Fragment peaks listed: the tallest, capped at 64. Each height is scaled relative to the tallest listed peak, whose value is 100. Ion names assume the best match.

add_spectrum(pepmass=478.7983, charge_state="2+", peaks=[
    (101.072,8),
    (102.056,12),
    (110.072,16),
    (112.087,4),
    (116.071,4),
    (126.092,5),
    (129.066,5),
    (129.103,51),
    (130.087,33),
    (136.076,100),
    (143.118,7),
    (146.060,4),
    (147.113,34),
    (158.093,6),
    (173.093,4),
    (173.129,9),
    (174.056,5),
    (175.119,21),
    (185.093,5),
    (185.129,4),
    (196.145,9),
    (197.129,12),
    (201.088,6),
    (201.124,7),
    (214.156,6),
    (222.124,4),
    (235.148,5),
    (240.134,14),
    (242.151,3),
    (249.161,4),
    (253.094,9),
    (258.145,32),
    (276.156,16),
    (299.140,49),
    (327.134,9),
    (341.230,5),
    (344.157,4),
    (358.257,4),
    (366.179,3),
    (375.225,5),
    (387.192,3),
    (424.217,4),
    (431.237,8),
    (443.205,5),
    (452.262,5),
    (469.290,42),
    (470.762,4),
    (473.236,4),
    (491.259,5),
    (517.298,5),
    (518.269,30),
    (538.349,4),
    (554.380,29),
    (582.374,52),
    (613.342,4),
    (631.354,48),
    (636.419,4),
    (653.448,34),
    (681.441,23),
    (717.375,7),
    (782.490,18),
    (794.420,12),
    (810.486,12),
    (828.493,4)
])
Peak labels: 147.11: y1, 276.16: y2, 375.23: y3, 341.23: b3, 469.29: b4, 235.15: b4++, 582.37: b5, 681.44: b6, 810.49: b7, 129.10: y1-H2O, 130.09: y1-NH3, 258.15: y2-H2O, 452.26: b4-NH3, 554.38: a5, 653.45: a6, 782.49: a7, 101.07: Imm-Q, 102.06: Imm-E, 112.09: Imm-R-NH3
Interpretation: RLAQLVEK
Chance of being right: 99%
Also possible: nothing close
Chemical formula: C42H77N13O12 | Calculated monoisotopic mass: 955.5815 Da | Precursor mass error: +0.6 ppm | Share of listed intensity explained: 46% | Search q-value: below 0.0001 | Protein match: Thioredoxin (NCU02520, Q7SHU3) | Species: Neurospora crassa | Order taken from the database: R1-A3

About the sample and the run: The sample derives from Neurospora crassa. Recorded for this sample: strain: FGSC 2489; genotype: wild type; medium: Vogel's salts, pre-grown on 2% sucrose; treatment: D-xylose; dose: 2 mM; time: 2 minute. The proteins were cleaved with trypsin. MS used: Q Exactive.